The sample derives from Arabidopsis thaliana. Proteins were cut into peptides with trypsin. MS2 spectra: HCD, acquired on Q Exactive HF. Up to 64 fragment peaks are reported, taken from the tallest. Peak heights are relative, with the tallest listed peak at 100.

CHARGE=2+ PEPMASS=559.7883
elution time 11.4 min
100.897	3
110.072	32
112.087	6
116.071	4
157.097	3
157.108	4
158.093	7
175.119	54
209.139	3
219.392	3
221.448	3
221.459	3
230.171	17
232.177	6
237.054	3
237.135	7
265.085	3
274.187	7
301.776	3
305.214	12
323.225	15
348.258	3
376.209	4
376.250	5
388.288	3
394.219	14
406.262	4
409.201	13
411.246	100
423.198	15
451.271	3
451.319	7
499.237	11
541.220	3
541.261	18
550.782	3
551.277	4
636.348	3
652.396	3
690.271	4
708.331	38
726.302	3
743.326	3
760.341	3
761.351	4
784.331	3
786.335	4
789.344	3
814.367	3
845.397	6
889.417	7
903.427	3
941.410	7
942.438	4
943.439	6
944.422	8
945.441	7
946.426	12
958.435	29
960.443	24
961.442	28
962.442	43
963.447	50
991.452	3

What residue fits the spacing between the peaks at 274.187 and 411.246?
Here the gap is 137.059, a match for histidine (H) with its residue mass of 137.059.

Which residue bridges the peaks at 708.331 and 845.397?
It works out to 137.066, which fits histidine (H) (residue mass 137.059).

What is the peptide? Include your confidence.
1. [TMTpro]-AC[Carbamidomethyl]GDHVR - probable

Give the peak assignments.
- 110.072: imm. H
- 112.087: imm. R-NH3
- 157.108: y1-H2O
- 158.093: y1-NH3
- 175.119: y1
- 209.139: int HV-CO
- 237.135: int HV
- 274.187: y2
- 305.214: intact tag
- 348.258: a1
- 376.250: b1
- 394.219: y3-NH3
- 411.246: y3
- 423.198: b5^2
- 550.782: precursor-H2O^2
- 551.277: precursor-NH3^2
- 708.331: b4
- 726.302: y6-NH3
- 743.326: y6
- 845.397: b5